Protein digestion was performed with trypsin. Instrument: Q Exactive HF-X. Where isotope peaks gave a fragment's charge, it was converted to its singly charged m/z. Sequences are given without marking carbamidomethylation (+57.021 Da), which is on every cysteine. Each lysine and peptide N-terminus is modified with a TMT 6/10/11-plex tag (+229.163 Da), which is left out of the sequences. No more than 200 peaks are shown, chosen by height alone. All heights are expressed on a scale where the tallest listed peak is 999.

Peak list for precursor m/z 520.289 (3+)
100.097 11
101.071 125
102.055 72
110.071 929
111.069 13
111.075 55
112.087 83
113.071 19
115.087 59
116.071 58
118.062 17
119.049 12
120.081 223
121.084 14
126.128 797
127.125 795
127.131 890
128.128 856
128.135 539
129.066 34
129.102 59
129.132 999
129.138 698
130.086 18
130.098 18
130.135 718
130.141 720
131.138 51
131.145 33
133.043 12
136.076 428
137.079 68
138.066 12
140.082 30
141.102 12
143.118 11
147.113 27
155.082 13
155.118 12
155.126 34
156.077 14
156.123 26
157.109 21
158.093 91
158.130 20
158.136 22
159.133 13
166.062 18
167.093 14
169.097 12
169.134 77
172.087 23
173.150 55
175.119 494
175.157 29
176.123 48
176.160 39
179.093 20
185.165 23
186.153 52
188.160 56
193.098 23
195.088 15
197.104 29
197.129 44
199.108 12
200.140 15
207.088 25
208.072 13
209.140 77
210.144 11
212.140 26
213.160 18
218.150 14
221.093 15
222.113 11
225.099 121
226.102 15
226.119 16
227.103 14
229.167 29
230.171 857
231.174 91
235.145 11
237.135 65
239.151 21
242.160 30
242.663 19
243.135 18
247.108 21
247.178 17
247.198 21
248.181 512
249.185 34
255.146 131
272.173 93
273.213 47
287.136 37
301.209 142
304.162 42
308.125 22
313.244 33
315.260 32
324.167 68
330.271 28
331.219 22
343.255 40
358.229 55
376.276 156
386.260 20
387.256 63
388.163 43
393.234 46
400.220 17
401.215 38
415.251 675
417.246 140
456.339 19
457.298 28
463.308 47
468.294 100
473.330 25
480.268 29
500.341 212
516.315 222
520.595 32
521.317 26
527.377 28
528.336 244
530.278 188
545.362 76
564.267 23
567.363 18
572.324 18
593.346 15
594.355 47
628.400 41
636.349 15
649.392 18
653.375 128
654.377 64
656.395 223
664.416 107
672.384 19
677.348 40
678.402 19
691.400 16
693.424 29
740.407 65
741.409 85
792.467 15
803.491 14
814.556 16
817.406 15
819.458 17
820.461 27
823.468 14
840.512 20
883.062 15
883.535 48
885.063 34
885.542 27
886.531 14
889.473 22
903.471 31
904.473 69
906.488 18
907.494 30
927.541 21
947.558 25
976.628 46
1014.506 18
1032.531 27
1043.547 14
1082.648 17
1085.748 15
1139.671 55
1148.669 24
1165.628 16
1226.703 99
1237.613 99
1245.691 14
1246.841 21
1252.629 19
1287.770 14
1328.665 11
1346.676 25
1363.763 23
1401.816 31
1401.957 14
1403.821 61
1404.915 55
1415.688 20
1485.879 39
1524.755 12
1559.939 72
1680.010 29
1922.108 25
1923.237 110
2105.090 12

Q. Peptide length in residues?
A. 11 residues in total.

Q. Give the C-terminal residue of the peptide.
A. Arginine (R).

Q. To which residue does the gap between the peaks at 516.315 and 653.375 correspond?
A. The residue matching the gap of 137.060 is histidine (H), residue mass 137.059.

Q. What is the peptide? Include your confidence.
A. ANIQYSHVLER [confident]

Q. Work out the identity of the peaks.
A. 101.071 imm Q | 102.055 imm E | 110.071 imm H | 111.075 imm H iso1 | 112.087 imm R-NH3 | 126.128 tag reporter | 127.125 tag reporter | 127.131 tag reporter | 128.128 tag reporter | 128.135 tag reporter | 129.132 tag reporter | 129.138 tag reporter | 130.135 tag reporter | 130.141 tag reporter | 131.138 tag reporter | 131.145 tag reporter | 136.076 imm Y | 137.079 imm Y iso1 | 157.109 y1-H2O | 158.093 y1-NH3 | 175.119 y1 | 176.123 y1 iso1 | 185.165 int VL-CO | 197.104 int SH-CO | 207.088 int SH-H2O | 209.140 int HV-CO | 210.144 int HV-CO iso1 | 213.160 int VL | 225.099 int SH | 226.102 int SH iso1 | 230.171 intact tag | 231.174 intact tag iso1 | 237.135 int HV | 243.135 int LE | 273.213 a1 | 287.136 y2-NH3 | 301.209 b1 | 304.162 y2 | 324.167 int SHV | 387.256 a2 | 388.163 int YSH | 400.220 y3-NH3 | 415.251 b2 | 417.246 y3 | 500.341 a3 | 516.315 y4 | 528.336 b3 | 628.400 a4 | 636.349 y5-NH3 | 653.375 y5 | 654.377 y5 iso1 | 656.395 b4 | 740.407 y6 | 819.458 b5 | 903.471 y7 | 906.488 b6 | 1014.506 y8-NH3 | 1043.547 b7

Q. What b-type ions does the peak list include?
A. b1, b2, b3, b4, b5, b6 and b7.